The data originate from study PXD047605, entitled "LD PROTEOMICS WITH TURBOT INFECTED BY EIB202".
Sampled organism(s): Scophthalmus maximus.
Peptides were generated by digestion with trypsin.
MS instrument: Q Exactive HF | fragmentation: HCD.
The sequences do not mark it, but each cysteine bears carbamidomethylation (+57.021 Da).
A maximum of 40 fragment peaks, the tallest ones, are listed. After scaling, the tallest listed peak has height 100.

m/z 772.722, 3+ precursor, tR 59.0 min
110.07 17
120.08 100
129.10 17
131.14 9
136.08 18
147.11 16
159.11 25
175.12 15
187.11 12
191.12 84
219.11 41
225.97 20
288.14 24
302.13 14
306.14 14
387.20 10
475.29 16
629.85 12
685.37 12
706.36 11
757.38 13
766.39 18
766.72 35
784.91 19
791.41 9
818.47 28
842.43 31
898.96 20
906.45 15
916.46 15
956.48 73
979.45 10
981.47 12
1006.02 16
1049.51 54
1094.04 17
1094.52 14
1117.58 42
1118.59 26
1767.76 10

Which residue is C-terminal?
Lysine (K)

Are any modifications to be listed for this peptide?
None to report.

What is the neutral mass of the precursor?
2315.144 Da, i.e. (m/z − 1.00728) × 3.

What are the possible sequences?
AFSVDIDSINHPSDPFVTNIK
How sure: 99%

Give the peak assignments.
m/z 147.11: y1
m/z 475.29: y4
m/z 818.47: y7
m/z 1117.58: y10
m/z 784.91: y14^2+
m/z 842.43: y15^2+
m/z 898.96: y16^2+
m/z 956.48: y17^2+
m/z 1006.02: y18^2+
m/z 1049.51: y19^2+
m/z 219.11: b2
m/z 306.14: b3
m/z 129.10: y1-18
m/z 288.14: b3-18
m/z 387.20: b4-18
m/z 191.12: a2
m/z 766.72: parent-18^3+
m/z 159.11: int(SV-28)
m/z 187.11: int(SV)
m/z 302.13: int(SVD)
m/z 110.07: immonium H
m/z 120.08: immonium F

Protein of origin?
Cytochrome P450 3A (LOC118317276, A0A8D3DGU5), residues 218 to 238 (not unique: other genes encoding it, 4).

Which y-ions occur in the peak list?
y1, y4, y7, y10, y14, y15, y16, y17, y18 and y19.

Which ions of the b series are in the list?
b2 and b3.